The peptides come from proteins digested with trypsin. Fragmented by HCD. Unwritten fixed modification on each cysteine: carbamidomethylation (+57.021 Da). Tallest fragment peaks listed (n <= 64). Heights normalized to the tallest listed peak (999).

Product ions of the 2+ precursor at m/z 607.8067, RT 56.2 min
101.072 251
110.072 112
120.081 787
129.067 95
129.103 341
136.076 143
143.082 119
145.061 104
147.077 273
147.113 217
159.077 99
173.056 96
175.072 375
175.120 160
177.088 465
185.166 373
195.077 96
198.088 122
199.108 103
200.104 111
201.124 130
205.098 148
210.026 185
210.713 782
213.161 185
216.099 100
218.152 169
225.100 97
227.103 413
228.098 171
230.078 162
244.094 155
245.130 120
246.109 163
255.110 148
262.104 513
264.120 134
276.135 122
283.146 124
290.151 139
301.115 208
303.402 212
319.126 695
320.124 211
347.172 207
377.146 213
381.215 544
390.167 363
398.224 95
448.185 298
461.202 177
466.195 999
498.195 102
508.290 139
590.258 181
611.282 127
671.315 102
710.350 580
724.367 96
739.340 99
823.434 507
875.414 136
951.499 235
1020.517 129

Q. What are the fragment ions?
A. imm(Q) 101.072, imm(H) 110.072, y2-H2O 159.077, y2 177.088, a2 185.166, b2 213.161, y3-H2O 246.109, y3 264.120, b5 508.290, b7 710.350, b8 823.434, b9 951.499, b10-H2O 1020.517

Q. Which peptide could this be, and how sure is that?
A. VISHASDLQSSA
Chance of being right: 99%
Competing matches: -

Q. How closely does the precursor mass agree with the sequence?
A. Against the calculated m/z of 607.8042, the error is +4.1 ppm.

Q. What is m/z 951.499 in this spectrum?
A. The peak at m/z 951.499 belongs to b9, i.e. the first 9 residues (VISHASDLQ), charge 1+.

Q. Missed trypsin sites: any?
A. No missed sites.